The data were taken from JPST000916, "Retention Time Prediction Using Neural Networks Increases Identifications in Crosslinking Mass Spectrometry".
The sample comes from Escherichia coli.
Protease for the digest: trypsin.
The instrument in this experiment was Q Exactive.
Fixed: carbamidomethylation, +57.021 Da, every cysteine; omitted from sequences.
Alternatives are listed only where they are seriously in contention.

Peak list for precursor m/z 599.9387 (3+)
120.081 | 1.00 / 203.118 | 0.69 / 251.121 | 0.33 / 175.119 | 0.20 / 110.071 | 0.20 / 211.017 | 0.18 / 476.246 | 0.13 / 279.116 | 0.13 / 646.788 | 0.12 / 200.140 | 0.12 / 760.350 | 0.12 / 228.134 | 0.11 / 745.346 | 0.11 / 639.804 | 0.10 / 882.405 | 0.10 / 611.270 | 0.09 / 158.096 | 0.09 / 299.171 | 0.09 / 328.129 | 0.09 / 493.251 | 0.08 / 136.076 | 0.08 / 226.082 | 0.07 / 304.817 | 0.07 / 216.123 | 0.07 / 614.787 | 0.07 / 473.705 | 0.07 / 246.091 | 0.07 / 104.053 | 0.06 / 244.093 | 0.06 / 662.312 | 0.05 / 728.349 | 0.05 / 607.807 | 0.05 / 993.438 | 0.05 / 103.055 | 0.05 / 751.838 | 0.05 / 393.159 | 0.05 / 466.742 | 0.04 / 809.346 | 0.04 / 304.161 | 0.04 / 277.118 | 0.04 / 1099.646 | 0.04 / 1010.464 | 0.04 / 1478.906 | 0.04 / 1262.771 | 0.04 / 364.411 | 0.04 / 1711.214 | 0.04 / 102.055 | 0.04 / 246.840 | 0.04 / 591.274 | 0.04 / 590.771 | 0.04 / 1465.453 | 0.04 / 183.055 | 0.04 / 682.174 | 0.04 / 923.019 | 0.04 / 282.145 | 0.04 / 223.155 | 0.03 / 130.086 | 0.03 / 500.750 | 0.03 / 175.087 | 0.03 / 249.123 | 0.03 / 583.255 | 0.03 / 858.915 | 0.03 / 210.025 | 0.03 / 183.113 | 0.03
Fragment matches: 175.12: y1 +R | 304.16: y2 +E | 476.25: y4 +TA | 591.27: y5 +D | 662.31: y6 +A | 809.35: y7 +M(ox) | 473.71: y8^2 +H | 611.27: y10^2 +FQ | 646.79: y11^2 +A | 760.35: y13^2 +NL | 279.12: b2 +FM | 393.16: b3 +N | 745.35: y7-CH4SO | 882.41: y8-CH4SO | 1010.46: y9-CH4SO | 614.79: y11-CH4SO^2 | 728.35: y13-CH4SO^2 | 751.84: y13-NH3^2 | 251.12: a2 | 200.14: internal NL-CO | 228.13: internal NL | 246.09: internal MN | 299.17: internal NLA | 102.06: immonium E | 104.05: immonium M | 110.07: immonium H | 120.08: immonium F
Candidate sequences:
#1 FMNLAFQHM(ox)ADTAER (99%)
Monoisotopic mass: 1796.7974 Da; Error: -1.8 ppm; Explained intensity: 58%; Bonds covered: 11 of 14; Source protein: Uncharacterized protein YecA (yecA, P0AD05); Residues: 75-89; Measured neutral mass: 1796.794 Da; Order not shown by the fragments: F1-M2, F6-Q7, T12-A13